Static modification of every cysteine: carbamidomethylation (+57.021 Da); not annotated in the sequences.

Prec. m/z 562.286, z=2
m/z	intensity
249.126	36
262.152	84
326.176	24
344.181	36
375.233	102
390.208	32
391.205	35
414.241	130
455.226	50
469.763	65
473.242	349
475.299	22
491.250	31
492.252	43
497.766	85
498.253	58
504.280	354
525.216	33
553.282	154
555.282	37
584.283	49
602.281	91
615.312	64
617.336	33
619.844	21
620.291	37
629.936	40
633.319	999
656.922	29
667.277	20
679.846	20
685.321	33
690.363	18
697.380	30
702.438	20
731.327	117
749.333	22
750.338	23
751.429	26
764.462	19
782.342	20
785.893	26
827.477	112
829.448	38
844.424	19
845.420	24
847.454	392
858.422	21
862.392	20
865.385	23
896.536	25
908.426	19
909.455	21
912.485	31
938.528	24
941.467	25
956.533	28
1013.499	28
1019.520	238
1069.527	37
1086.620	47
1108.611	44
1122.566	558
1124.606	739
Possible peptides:
* EFK(hib)EEISR | 90%
Modified residues: hydroxyisobutyrylation on K3 | Intensity explained: 50% | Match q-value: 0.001 | Species: Mus musculus | Residues whose order the peaks leave open: S7-R8
Matched peaks:
mz,ion
249.126,a2
262.152,y2
344.181,int(K(hib)E)
375.233,y3
473.242,b3-18
491.250,b3
497.766,y7^2
504.280,y4
553.282,prec-18^2
602.281,b4-18
615.312,y5-18
620.291,b4
633.319,y5
731.327,b5-18
749.333,b5
829.448,y6-18
844.424,b6-18
847.454,y6

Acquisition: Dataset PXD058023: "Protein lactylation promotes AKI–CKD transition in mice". Organism(s): Mus musculus. Sample details: material: kidney. The proteins had been digested by trypsin. Analysis was carried out on timsTOF Pro. These are deconvoluted peaks, so an ion of higher charge, the precursor included, can appear at its 1+ m/z.